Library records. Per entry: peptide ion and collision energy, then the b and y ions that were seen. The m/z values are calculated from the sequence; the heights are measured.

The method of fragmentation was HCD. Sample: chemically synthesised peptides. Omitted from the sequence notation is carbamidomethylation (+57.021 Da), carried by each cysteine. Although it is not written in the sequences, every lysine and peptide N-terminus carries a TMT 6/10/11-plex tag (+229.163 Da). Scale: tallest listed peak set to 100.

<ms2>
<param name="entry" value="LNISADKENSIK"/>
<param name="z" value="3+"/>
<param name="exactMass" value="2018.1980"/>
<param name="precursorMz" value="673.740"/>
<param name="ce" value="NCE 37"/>
<mz_values>343.2543 376.2757 457.2972 489.3598 570.3813 576.3918 588.8713 646.3847 657.4133 665.3926 681.9033 690.4348 722.4140 725.4193 765.9301 781.9614 819.4774 822.4720 838.9828 843.4774</mz_values>
<intensity_values>32.6 61.2 36.7 18.4 18.4 14.3 100.0 8.2 10.2 16.3 8.2 22.4 12.2 28.6 22.4 18.4 12.2 12.2 40.8 55.1</intensity_values>
<ann>"b1" "y1" "b2" "y2" "b3" "y3" "y6²⁺" "y7²⁺" "b4" "b8²⁺" "y8²⁺" "y4" "b9²⁺" "y9²⁺" "b10²⁺" "y10²⁺" "y5" "b11²⁺" "y11²⁺" "b6"</ann>
</ms2>

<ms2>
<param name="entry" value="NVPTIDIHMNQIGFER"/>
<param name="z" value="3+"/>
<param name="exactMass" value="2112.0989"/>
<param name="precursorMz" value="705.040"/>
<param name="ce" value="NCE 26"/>
<mz_values>175.1190 344.2131 443.2816 508.2514 560.3217 566.2719 621.3355 622.8138 625.8419 641.3820 682.8633 746.8926 749.3940 754.4661 803.4346 831.9454 835.9196 863.4370 869.4930 905.4796 970.0009 982.5771 994.4775 1131.5364</mz_values>
<intensity_values>12.0 2.0 21.0 19.0 49.0 49.0 12.0 100.0 21.0 7.0 13.0 15.0 7.0 5.0 8.0 3.0 5.0 32.0 74.0 3.0 7.0 28.0 33.0 9.0</intensity_values>
<ann>"y1" "b1" "b2" "y4" "b8²⁺" "y9²⁺" "y5" "y10²⁺" "b9²⁺" "b4" "b10²⁺" "b11²⁺" "y6" "b5" "b12²⁺" "b13²⁺" "y14²⁺" "y7" "b6" "b14²⁺" "b15²⁺" "b7" "y8" "y9"</ann>
</ms2>

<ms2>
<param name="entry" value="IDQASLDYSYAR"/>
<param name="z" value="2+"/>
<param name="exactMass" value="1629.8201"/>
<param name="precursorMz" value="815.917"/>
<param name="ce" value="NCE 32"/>
<mz_values>175.1190 246.1561 343.2543 409.2194 458.2812 496.2514 586.3398 657.3769 659.3148 744.4089 774.3417 857.4930 887.4258 972.5200 974.4578 1045.4949 1135.5833 1173.5535 1222.6154 1288.5804 1385.6786 1456.7157</mz_values>
<intensity_values>29.0 3.0 24.0 4.0 62.0 5.0 15.0 15.0 100.0 14.0 6.0 10.0 4.0 76.0 11.0 12.0 8.0 37.0 11.0 29.0 4.0 8.0</intensity_values>
<ann>"y1" "y2" "b1" "y3" "b2" "y4" "b3" "b4" "y5" "b5" "y6" "b6" "y7" "b7" "y8" "y9" "b8" "y10" "b9" "y11" "b10" "b11"</ann>
</ms2>